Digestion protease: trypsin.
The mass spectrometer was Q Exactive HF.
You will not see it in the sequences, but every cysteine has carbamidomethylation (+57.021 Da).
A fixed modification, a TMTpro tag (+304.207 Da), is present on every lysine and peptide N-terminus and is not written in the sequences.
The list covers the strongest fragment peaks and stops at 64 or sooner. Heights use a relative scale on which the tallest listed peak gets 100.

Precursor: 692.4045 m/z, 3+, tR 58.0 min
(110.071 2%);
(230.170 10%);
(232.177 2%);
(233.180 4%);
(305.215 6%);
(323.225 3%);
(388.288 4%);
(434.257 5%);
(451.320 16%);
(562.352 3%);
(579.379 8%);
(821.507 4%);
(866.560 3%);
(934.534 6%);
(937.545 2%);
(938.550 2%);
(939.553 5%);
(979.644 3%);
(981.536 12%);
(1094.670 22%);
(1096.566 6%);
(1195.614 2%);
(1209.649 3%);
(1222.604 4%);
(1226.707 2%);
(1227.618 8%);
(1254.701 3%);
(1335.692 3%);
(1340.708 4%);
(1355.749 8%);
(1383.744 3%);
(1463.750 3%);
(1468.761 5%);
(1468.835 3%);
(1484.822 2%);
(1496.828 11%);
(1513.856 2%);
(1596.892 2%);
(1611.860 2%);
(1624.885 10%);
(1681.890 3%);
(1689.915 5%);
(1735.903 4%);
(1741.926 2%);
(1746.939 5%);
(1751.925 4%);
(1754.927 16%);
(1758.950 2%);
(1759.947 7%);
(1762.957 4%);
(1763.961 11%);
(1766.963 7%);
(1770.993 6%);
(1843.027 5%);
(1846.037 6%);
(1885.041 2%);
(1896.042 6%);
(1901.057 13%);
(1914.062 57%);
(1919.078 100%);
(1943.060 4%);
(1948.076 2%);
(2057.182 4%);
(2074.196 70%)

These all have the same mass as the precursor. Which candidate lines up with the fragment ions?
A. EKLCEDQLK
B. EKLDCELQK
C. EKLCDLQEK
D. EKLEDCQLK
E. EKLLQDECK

Final answer: B, EKLDCELQK. Matched b and y ions by option: 8 for A, 14 for B, 9 for C, 8 for D and 7 for E.

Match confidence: very high, 99%
Peak identities:
ion	m/z
intact tag	305.215
b_1	434.257
y_1	451.320
y_2-NH3	562.352
y_2	579.379
y_4	821.507
b_2	866.560
b_3	979.644
y_5	981.536
b_4	1094.670
y_6	1096.566
y_7	1209.649
a_5	1226.707
b_5	1254.701
a_6	1355.749
b_6	1383.744
a_7	1468.835
b_7	1496.828
a_8	1596.892
b_8	1624.885